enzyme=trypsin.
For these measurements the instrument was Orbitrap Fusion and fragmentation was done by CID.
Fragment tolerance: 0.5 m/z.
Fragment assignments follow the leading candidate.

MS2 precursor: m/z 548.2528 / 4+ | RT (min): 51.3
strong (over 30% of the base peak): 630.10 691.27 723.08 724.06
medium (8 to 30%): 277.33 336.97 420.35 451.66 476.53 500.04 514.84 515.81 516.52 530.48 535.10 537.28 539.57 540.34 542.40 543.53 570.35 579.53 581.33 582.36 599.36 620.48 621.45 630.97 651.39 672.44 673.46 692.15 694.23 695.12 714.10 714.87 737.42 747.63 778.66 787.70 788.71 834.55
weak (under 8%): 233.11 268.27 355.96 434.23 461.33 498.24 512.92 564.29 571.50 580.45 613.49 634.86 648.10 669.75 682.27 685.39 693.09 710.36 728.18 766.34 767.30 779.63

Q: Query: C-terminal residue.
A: Lysine (K).

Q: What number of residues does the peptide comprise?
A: Length: 17 residues.

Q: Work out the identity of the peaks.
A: y11++ (723.08); y9++ (630.10); y12++ (787.70); b5-H2O (599.36); y8++ (579.53); y10++ (694.23); y5 (737.42); b4-H2O (498.24); y3 (461.33)

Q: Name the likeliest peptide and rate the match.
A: EKEETEGETEYKFEWQK [secure]

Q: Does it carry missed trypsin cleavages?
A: The number of missed sites is 2: after K2 and K12.

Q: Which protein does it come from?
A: Corepressor interacting with RBPJ 1 (CIR1, Q86X95), residues 84 to 100.

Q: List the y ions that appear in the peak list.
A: y3, y5, y8, y9, y10, y11 and y12.

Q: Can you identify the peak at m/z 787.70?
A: You are looking at y12++ at m/z 787.70, which corresponds to the last 12 residues (EGETEYKFEWQK), charge 2+.